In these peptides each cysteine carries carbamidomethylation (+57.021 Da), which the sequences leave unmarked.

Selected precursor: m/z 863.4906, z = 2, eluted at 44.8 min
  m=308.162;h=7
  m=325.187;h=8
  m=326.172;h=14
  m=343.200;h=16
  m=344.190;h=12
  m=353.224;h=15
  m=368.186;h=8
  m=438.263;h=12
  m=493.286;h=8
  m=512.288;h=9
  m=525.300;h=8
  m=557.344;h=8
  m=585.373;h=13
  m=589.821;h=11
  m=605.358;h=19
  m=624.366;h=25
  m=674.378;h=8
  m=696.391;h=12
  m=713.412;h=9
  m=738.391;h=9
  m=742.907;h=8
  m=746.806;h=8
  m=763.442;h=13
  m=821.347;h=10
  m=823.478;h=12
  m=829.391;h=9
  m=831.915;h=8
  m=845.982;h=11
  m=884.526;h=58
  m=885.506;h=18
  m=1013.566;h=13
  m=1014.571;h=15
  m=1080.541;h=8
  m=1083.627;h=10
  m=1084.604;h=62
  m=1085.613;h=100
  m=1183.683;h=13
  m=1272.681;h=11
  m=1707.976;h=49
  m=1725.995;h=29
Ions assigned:
- 325.19: b3-H2O
- 326.17: b3-NH3
- 343.20: b3
- 438.26: b4-H2O
- 525.30: b5-H2O
- 624.37: b6-H2O
- 674.38: y6
- 696.39: b7-NH3
- 713.41: b7
- 742.91: y14 2+
- 884.53: y8
- 1013.57: y9
- 1014.57: y9 iso1
- 1084.60: y10
- 1183.68: y11
Possible sequences:
#1 QLTLSVAQ[+0.9840]PIADVITR | 85%
#2 another sequence or form | 15%
PTMs: deamidation on Q8
Mass error: -0.3 ppm
Share of listed intensity explained: 40%
Bonds covered: 7 of 15
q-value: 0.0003
Organism: Caulobacter vibrioides
Measured neutral mass: 1724.967 Da
Order not shown by the fragments: Q1-L2, L4-S5, P9-I10, A11-R16

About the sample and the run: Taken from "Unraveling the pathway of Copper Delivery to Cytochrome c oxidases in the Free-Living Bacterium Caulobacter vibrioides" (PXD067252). The sample material stems from Caulobacter vibrioides NA1000. The sample: strain: NA1000; material: whole cells. Protein digestion was performed with trypsin. Data were collected on timsTOF Pro.